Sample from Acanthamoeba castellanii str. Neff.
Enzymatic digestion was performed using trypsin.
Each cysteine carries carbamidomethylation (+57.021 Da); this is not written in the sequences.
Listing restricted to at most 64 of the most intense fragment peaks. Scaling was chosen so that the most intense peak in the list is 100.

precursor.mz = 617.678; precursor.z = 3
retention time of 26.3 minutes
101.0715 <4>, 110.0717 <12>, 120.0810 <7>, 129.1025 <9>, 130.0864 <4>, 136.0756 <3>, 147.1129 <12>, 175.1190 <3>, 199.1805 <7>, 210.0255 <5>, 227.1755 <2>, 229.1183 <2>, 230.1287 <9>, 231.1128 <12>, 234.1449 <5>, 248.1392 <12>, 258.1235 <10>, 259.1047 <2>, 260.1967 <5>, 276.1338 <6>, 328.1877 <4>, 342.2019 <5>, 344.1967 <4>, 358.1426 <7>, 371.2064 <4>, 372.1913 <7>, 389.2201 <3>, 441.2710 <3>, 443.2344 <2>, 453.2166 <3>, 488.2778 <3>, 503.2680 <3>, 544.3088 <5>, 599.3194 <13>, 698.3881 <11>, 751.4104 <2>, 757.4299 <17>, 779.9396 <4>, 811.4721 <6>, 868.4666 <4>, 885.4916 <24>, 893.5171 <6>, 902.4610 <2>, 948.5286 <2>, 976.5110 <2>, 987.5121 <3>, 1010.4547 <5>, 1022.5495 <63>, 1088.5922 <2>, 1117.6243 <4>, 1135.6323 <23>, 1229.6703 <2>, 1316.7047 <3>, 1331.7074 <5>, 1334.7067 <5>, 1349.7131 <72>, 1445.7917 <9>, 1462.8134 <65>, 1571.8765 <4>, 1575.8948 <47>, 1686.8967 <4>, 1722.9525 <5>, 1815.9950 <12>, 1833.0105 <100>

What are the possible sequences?
  QFIIDVIHQGRPNVSK: high, 99%

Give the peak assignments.
1462.81 (y13+), 1022.55 (y9+), 1575.89 (y14+), 885.49 (y8+), 1135.63 (y10+), 757.43 (y7+), 599.32 (b5-H2O+), 110.07 (imm H), 147.11 (y1+), 248.14 (a2+), 698.39 (b6-H2O+), 258.12 (b2-H2O+), 1445.79 (y13-NH3+), 129.10 (y1-H2O+), 199.18 (internal II-CO), 120.08 (imm F), 372.19 (b3-NH3+), 276.13 (b2+), 811.47 (b7-H2O+), 1722.95 (y15+), 1331.71 (y12-H2O+), 234.14 (y2+), 544.31 (y5+), 342.20 (internal IID), 868.47 (y8-NH3+), 328.19 (internal IDV), 130.09 (y1-NH3+), 1117.62 (y10-H2O+), 1686.90 (b15-H2O+), 371.21 (b3-H2O+), 101.07 (a1+), 779.94 (y14-NH3++), 389.22 (b3+), 441.27 (internal IIDV), 488.28 (y13+++), 503.27 (y9-NH3++), 227.18 (internal II), 948.53 (b8-H2O+), 229.12 (internal ID), 259.10 (b2-NH3+)